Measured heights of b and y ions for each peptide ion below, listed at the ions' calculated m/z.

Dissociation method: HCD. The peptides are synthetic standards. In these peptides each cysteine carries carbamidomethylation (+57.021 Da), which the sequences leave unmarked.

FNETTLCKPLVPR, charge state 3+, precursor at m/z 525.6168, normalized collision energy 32
mz 175.119 intensity 38 [y1]
mz 262.119 intensity 238 [b2]
mz 272.172 intensity 211 [y2]
mz 291.192 intensity 98 [y5++]
mz 355.240 intensity 41 [y6++]
mz 371.240 intensity 81 [y3]
mz 391.161 intensity 45 [b3]
mz 435.255 intensity 135 [y7++]
mz 484.324 intensity 73 [y4]
mz 491.797 intensity 131 [y8++]
mz 492.209 intensity 8 [b4]
mz 542.321 intensity 293 [y9++]
mz 581.377 intensity 999 [y5]
mz 592.845 intensity 354 [y10++]
mz 657.366 intensity 406 [y11++]
mz 709.472 intensity 186 [y6]
mz 714.387 intensity 346 [y12++]
mz 869.503 intensity 270 [y7]
mz 982.587 intensity 74 [y8]
mz 1083.634 intensity 50 [y9]
mz 1184.682 intensity 25 [y10]

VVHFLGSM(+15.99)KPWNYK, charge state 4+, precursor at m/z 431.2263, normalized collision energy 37
mz 147.113 intensity 246 [y1]
mz 199.144 intensity 17 [b2]
mz 242.139 intensity 9 [b4++]
mz 310.176 intensity 268 [y2]
mz 336.203 intensity 648 [b3]
mz 339.185 intensity 9 [b9+++]
mz 354.179 intensity 153 [y5++]
mz 418.227 intensity 43 [y6++]
mz 424.219 intensity 336 [y3]
mz 483.271 intensity 96 [b4]
mz 491.744 intensity 35 [y7++]
mz 508.587 intensity 33 [y12+++]
mz 535.260 intensity 29 [y8++]
mz 563.771 intensity 66 [y9++]
mz 596.355 intensity 14 [b5]
mz 610.298 intensity 207 [y4]
mz 620.313 intensity 41 [y10++]
mz 653.377 intensity 15 [b6]
mz 693.847 intensity 22 [y11++]
mz 707.351 intensity 999 [y5]
mz 740.409 intensity 10 [b7]
mz 788.392 intensity 8 [b13++]
mz 835.446 intensity 123 [y6]
mz 982.482 intensity 12 [y7]
mz 1126.535 intensity 43 [y9]

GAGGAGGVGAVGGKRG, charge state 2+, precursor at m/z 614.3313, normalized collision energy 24
mz 129.066 intensity 35 [b2]
mz 186.087 intensity 33 [b3]
mz 232.140 intensity 71 [y2]
mz 243.109 intensity 144 [b4]
mz 314.146 intensity 326 [b5]
mz 351.206 intensity 15 [y8++]
mz 360.235 intensity 26 [y3]
mz 371.167 intensity 94 [b6]
mz 400.741 intensity 13 [y9++]
mz 417.257 intensity 62 [y4]
mz 428.189 intensity 84 [b7]
mz 429.251 intensity 60 [y10++]
mz 457.762 intensity 332 [y11++]
mz 474.278 intensity 355 [y5]
mz 493.281 intensity 200 [y12++]
mz 521.791 intensity 284 [y13++]
mz 527.257 intensity 224 [b8]
mz 550.302 intensity 986 [y14++]
mz 573.347 intensity 239 [y6]
mz 576.815 intensity 159 [b15++]
mz 584.279 intensity 46 [b9]
mz 585.821 intensity 137 [y15++]
mz 644.384 intensity 154 [y7]
mz 655.316 intensity 82 [b10]
mz 701.405 intensity 999 [y8]
mz 754.384 intensity 86 [b11]
mz 800.474 intensity 155 [y9]
mz 811.406 intensity 11 [b12]
mz 857.495 intensity 234 [y10]
mz 914.517 intensity 565 [y11]
mz 985.554 intensity 84 [y12]
mz 996.522 intensity 16 [b14]
mz 1042.575 intensity 18 [y13]
mz 1099.597 intensity 38 [y14]

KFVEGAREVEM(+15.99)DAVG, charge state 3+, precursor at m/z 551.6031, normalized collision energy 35
mz 175.108 intensity 296 [y2]
mz 276.171 intensity 91 [b2]
mz 375.239 intensity 62 [b3]
mz 394.724 intensity 14 [b7++]
mz 459.246 intensity 54 [b8++]
mz 504.282 intensity 46 [b4]
mz 508.780 intensity 216 [b9++]
mz 561.303 intensity 18 [b5]
mz 573.301 intensity 479 [b10++]
mz 632.340 intensity 16 [b6]
mz 646.819 intensity 154 [b11++]
mz 704.332 intensity 999 [b12++]
mz 739.851 intensity 208 [b13++]
mz 788.441 intensity 9 [b7]
mz 789.385 intensity 9 [b14++]
mz 917.484 intensity 15 [b8]
mz 1016.552 intensity 15 [b9]
mz 1145.595 intensity 16 [b10]

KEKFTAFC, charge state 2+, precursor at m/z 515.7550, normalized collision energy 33
mz 179.048 intensity 999 [y1]
mz 258.145 intensity 36 [b2]
mz 267.158 intensity 1 [b4++]
mz 317.682 intensity 1 [b5++]
mz 326.117 intensity 248 [y2]
mz 353.200 intensity 12 [b6++]
mz 386.240 intensity 36 [b3]
mz 397.154 intensity 10 [y3]
mz 426.734 intensity 16 [b7++]
mz 533.308 intensity 30 [b4]
mz 634.356 intensity 21 [b5]
mz 645.270 intensity 5 [y5]
mz 705.393 intensity 75 [b6]
mz 773.365 intensity 23 [y6]
mz 852.461 intensity 85 [b7]
mz 902.408 intensity 24 [y7]

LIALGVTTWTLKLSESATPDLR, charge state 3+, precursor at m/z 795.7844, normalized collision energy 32
mz 175.119 intensity 265 [y1]
mz 227.175 intensity 899 [b2]
mz 288.203 intensity 999 [y2]
mz 298.213 intensity 685 [b3]
mz 500.283 intensity 350 [y4]
mz 759.400 intensity 388 [y7]
mz 888.442 intensity 294 [y8]
mz 909.983 intensity 323 [y16++]
mz 959.518 intensity 158 [y17++]
mz 975.474 intensity 652 [y9]
mz 988.028 intensity 557 [y18++]
mz 1044.570 intensity 294 [y19++]
mz 1080.089 intensity 597 [y20++]
mz 1088.558 intensity 516 [y10]
mz 1216.653 intensity 306 [y11]
mz 1430.785 intensity 180 [y13]

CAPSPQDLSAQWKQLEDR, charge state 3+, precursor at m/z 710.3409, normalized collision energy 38
mz 175.119 intensity 999 [y1]
mz 232.075 intensity 68 [b2]
mz 290.146 intensity 365 [y2]
mz 416.160 intensity 240 [b4]
mz 419.188 intensity 158 [y3]
mz 532.273 intensity 251 [y4]
mz 660.331 intensity 435 [y5]
mz 687.362 intensity 107 [y11++]
mz 756.298 intensity 105 [b7]
mz 788.426 intensity 413 [y6]
mz 857.431 intensity 291 [y14++]
mz 974.505 intensity 451 [y7]
mz 1102.564 intensity 292 [y8]
mz 1173.601 intensity 196 [y9]
mz 1260.633 intensity 403 [y10]
mz 1373.717 intensity 165 [y11]
mz 1488.744 intensity 233 [y12]

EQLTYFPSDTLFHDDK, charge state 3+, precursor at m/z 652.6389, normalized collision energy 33
mz 147.113 intensity 102 [y1]
mz 258.108 intensity 306 [b2]
mz 262.140 intensity 165 [y2]
mz 331.151 intensity 22 [y5++]
mz 371.193 intensity 41 [b3]
mz 377.167 intensity 130 [y3]
mz 438.217 intensity 19 [y7++]
mz 472.240 intensity 26 [b4]
mz 514.226 intensity 251 [y4]
mz 539.246 intensity 60 [y9++]
mz 587.772 intensity 999 [y10++]
mz 635.304 intensity 21 [b5]
mz 661.294 intensity 705 [y5]
mz 661.307 intensity 705 [y11++]
mz 742.838 intensity 36 [y12++]
mz 774.378 intensity 68 [y6]
mz 782.372 intensity 23 [b6]
mz 793.362 intensity 71 [y13++]
mz 875.426 intensity 137 [y7]
mz 966.457 intensity 26 [b8]
mz 1077.485 intensity 215 [y9]
mz 1174.537 intensity 610 [y10]
mz 1321.606 intensity 87 [y11]
mz 1484.669 intensity 24 [y12]